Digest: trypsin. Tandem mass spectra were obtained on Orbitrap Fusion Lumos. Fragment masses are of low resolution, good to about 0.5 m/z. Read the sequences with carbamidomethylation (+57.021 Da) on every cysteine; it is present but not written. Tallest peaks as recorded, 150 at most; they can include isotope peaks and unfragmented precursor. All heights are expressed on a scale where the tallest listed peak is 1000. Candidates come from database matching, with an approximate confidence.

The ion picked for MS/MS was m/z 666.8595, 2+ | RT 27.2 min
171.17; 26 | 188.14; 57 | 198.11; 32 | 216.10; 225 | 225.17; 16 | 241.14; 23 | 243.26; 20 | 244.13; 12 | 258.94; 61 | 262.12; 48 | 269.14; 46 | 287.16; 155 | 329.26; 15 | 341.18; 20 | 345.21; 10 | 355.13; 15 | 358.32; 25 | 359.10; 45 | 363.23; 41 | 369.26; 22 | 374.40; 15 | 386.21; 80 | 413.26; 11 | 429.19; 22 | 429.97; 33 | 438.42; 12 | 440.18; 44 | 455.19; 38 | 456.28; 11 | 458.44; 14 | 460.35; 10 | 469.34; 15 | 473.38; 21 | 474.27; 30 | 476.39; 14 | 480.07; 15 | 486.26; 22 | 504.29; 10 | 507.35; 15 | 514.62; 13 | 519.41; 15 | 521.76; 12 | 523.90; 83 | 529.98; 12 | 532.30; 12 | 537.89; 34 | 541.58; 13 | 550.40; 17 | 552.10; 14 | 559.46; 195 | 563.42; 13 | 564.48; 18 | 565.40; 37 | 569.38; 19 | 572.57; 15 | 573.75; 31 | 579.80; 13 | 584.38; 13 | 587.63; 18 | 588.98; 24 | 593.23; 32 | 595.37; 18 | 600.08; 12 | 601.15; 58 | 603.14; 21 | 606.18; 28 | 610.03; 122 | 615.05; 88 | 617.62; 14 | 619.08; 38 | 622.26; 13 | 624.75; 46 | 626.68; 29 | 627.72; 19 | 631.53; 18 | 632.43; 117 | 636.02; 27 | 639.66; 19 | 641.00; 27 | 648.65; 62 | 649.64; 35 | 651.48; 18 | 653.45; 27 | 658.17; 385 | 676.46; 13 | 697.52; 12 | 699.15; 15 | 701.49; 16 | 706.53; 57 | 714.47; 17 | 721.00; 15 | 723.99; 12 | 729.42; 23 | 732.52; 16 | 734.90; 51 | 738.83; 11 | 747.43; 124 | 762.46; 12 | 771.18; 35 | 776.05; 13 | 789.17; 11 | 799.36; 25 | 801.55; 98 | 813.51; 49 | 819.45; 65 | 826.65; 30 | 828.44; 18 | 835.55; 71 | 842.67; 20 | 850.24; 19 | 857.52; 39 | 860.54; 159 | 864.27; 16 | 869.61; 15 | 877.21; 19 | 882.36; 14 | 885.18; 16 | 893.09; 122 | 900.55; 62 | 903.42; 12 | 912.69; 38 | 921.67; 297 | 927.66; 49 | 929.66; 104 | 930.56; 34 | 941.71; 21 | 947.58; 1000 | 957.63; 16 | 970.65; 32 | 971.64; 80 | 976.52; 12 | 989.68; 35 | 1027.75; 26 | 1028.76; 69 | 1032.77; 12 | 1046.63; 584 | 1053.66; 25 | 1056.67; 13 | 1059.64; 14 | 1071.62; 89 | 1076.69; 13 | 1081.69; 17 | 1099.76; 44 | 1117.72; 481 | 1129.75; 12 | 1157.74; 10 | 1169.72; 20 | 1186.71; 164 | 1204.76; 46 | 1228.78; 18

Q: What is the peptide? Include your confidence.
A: {"NTAVSIDRLTDK": "very strong, 99%"}

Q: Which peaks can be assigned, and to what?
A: 262.12 [y2] | 363.23 [y3] | 632.43 [y5] | 747.43 [y6] | 860.54 [y7] | 947.58 [y8] | 474.27 [y8++] | 1046.63 [y9] | 523.90 [y9++] | 1117.72 [y10] | 559.46 [y10++] | 610.03 [y11++] | 216.10 [b2] | 287.16 [b3] | 386.21 [b4] | 473.38 [b5] | 857.52 [b8] | 970.65 [b9] | 1071.62 [b10] | 1186.71 [b11] | 729.42 [y6-H2O] | 198.11 [b2-H2O] | 269.14 [b3-H2O] | 369.26 [b4-NH3] | 455.19 [b5-H2O] | 1053.66 [b10-H2O] | 188.14 [a2] | 358.32 [a4] | 658.17 [parent-H2O++]

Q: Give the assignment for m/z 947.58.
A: The ion y8 gives the peak at m/z 947.58; it corresponds to the last 8 residues (SIDRLTDK), charge 1+.

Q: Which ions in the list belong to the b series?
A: b2, b3, b4, b5, b8, b9, b10 and b11.